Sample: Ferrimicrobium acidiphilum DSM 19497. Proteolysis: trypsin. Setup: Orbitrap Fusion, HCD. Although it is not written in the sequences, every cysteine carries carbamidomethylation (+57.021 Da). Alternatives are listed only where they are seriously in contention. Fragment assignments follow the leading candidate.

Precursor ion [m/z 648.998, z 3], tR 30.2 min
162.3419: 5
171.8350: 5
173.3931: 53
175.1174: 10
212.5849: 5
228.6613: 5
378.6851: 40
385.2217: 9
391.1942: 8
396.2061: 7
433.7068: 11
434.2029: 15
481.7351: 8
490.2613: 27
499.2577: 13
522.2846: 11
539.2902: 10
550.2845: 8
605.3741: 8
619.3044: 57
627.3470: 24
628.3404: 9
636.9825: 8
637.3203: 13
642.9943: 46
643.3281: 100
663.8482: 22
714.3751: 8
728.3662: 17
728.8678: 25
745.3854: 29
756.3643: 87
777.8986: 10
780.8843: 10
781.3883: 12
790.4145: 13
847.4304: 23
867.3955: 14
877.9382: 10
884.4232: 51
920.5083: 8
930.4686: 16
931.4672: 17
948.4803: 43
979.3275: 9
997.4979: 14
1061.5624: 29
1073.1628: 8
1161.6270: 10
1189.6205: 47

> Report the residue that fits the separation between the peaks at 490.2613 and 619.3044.
The residue mass of glutamate (E) is 129.0426, which matches the gap of 129.0431.

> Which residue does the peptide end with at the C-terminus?
Arginine, i.e. R.

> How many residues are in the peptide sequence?
It contains 16 residues.

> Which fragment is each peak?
{"175.1174": "y1 +R", "391.1942": "y3 +SQ[Deamidated]", "490.2613": "y4 +V", "619.3044": "y5 +E", "756.3643": "y6 +H", "378.6851": "y6++", "884.4232": "y7 +Q", "997.4979": "y8 +L", "499.2577": "y8++", "780.8843": "y13++", "385.2217": "b3 +RID", "627.3470": "b5 +EL", "790.4145": "b6 +Y", "847.4304": "b7 +G", "948.4803": "b8 +T", "1061.5624": "b9 +L", "1189.6205": "b10 +Q", "663.8482": "b11++ +H", "728.3662": "b12++ +E", "777.8986": "b13++ +V", "867.3955": "y7-NH3", "433.7068": "y7-H2O++", "434.2029": "y7-NH3++", "930.4686": "b8-H2O", "522.2846": "b9-H2O++", "1161.6270": "a10", "642.9943": "prec-H2O+++", "643.3281": "prec-NH3+++", "728.8678": "b12++ isotope", "781.3883": "y13++ isotope", "931.4672": "b8-H2O isotope"}

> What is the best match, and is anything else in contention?
RIDELYGTLQHEVSQ[Deamidated]R (prob. 0.95)

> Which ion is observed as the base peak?
At m/z 643.3281: prec-NH3+++, corresponding to the whole peptide after loss of ammonia.

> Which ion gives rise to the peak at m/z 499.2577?
The peak at m/z 499.2577 is assigned to y8++, which represents the last 8 residues (LQHEVSQR), charge 2+.

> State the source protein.
PhoU domain-containing protein (FEAC_14930, A0A0D8FUD1), residues 51 to 66.